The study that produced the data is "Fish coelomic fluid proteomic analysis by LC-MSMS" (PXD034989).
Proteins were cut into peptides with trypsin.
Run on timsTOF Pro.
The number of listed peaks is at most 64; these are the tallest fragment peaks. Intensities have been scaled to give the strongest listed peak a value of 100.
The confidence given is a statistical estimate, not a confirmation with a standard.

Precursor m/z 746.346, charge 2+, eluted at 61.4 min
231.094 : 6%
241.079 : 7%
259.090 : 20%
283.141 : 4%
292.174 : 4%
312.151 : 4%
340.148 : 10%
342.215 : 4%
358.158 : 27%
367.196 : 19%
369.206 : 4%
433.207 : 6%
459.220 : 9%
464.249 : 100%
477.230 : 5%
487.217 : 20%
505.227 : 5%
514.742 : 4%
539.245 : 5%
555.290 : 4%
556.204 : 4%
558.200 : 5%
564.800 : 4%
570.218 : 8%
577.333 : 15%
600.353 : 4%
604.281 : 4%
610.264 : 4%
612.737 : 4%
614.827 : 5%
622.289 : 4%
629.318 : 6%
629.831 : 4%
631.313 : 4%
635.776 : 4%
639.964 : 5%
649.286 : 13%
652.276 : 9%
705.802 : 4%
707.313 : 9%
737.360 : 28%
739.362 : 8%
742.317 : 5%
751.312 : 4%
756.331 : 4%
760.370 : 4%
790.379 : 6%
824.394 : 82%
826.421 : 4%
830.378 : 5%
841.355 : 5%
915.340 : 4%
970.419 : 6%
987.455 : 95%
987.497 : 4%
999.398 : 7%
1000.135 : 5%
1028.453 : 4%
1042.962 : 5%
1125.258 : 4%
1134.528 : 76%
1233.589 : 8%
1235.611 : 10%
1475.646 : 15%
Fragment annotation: 367.196 = y3, 464.249 = y4, 577.333 = y5, 737.360 = y6, 824.394 = y7, 987.455 = y8, 1134.528 = y9, 1233.589 = y10, 259.090 = b2, 358.158 = b3, 505.227 = b4, 915.340 = b7, 970.419 = y8-NH3, 241.079 = b2-H2O, 340.148 = b3-H2O, 487.217 = b4-H2O, 231.094 = a2, 477.230 = a4, 539.245 = internal EVFY, 558.200 = internal FYSC[+57.0215]
Assignment: EEVFYSC[+57.0215]IPGYK
Reliability: 0.99
Modifications: carbamidomethylation on C7
Matched intensity: 70%
Backbone bonds with an ion: 8 of 11
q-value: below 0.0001
Source protein: Complement factor H-like isoform X1 (LOC113064969, A0A6P6M5B8)
Location: 757-768
Observed mass: 1490.677 Da